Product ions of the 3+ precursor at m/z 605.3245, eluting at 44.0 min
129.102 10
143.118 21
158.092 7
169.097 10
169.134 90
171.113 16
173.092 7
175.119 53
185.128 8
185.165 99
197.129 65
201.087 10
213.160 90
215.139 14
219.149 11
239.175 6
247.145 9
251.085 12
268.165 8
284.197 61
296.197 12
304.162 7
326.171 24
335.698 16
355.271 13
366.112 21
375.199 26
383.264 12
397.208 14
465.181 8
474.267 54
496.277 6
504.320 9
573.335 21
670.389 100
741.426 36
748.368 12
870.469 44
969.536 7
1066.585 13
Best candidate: VLAVFCDPVEAPVVAER (almost certain)
PTMs: none
Formula: C82H132N20O24S
Intensity explained: 96%
Backbone bonds with an ion: 13 of 16
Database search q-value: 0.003
Measured neutral mass: 1812.952 Da
Stretches of unproven order: V1-L2, F5-D7
Annotated peaks:
| m/z | ion |
|---|---|
| 670.389 | y6 |
| 185.165 | a2 |
| 213.160 | b2 |
| 169.134 | PV-CO internal |
| 197.129 | PV internal |
| 284.197 | b3 |
| 474.267 | y4 |
| 175.119 | y1 |
| 870.469 | y8 |
| 741.426 | y7 |
| 375.199 | y3 |
| 326.171 | PVE internal |
| 143.118 | AV-CO internal |
| 573.335 | y5 |
| 366.112 | FCD internal |
| 171.113 | AV internal |
| 335.698 | y6++ |
| 397.208 | PVEA internal |
| 1066.585 | y10 |
| 355.271 | a4 |
| 748.368 | b7 |
| 296.197 | PVV internal |
| 251.085 | FC internal |
| 383.264 | b4 |
| 219.149 | VF-CO internal |
| 169.097 | AP internal |
| 201.087 | EA internal |
| 247.145 | VF internal |
| 185.128 | LA internal |
| 465.181 | VFCD internal |
| 268.165 | APV internal |
| 304.162 | y2 |
| 158.092 | y1-NH3 |
| 173.092 | EA-CO internal |
| 969.536 | y9 |
| 496.277 | PVVAE internal |

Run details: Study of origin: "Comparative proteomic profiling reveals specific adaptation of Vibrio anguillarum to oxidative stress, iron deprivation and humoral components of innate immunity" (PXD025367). Recorded for this sample: organism: Vibrio anguillarum. The peptides come from proteins digested with trypsin. For these measurements the instrument was Q Exactive and fragmentation was done by HCD.